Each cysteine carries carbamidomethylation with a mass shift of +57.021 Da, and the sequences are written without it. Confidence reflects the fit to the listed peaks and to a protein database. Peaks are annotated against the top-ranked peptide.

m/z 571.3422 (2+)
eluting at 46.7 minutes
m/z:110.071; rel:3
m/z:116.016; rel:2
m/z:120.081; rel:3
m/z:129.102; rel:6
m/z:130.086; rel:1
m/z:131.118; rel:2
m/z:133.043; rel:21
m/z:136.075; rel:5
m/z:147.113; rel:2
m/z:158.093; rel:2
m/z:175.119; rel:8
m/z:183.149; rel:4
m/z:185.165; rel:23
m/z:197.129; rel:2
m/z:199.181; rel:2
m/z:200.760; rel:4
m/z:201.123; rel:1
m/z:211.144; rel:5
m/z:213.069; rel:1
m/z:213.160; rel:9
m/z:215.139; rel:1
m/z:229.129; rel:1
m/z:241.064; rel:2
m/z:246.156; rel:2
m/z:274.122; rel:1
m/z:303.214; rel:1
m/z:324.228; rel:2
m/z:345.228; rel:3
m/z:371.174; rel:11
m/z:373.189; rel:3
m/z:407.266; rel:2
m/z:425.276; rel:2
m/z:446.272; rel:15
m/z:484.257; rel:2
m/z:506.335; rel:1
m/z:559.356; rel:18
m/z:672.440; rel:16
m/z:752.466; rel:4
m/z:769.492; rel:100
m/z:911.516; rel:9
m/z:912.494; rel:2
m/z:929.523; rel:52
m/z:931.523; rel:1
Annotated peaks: y1 +R (175.119), y2 +A (246.156), y3 +V (345.228), y4 +T (446.272), y5 +L (559.356), y6 +L (672.440), y7 +P (769.492), y8 +C (929.523), b2 +VI (213.160), b3 +C (373.189), y1-NH3 (158.093), y2-NH3 (229.129), y7-NH3 (752.466), y8-H2O (911.516), y8-NH3 (912.494), a2 (185.165), PL-CO internal (183.149), LT-H2O internal (197.129), TV internal (201.123), PL internal (211.144), LT internal (215.139), IC internal (274.122), PLL internal (324.228), ICP internal (371.174), PLLT internal (425.276), ICPL internal (484.257), imm(C(cam)) (133.043)
Matches:
  VICPLLTVAR, 0.99
Modified residues: only the fixed ones; Elemental formula: C51H92N14O13S; Matched intensity: 89%; Bonds covered: 8 of 9; Protein: Neurotactin (LOC408447, A0A7M7M5I8); Position in protein: 614-623; Taxon: Apis mellifera; Precursor neutral mass: 1140.670 Da; Residues the ladder does not order: V1-I2

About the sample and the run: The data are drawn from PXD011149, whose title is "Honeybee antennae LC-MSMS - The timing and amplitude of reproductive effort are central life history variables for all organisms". The sample analysed here came from Apis mellifera. Digest: trypsin. Instrument used: Q Exactive.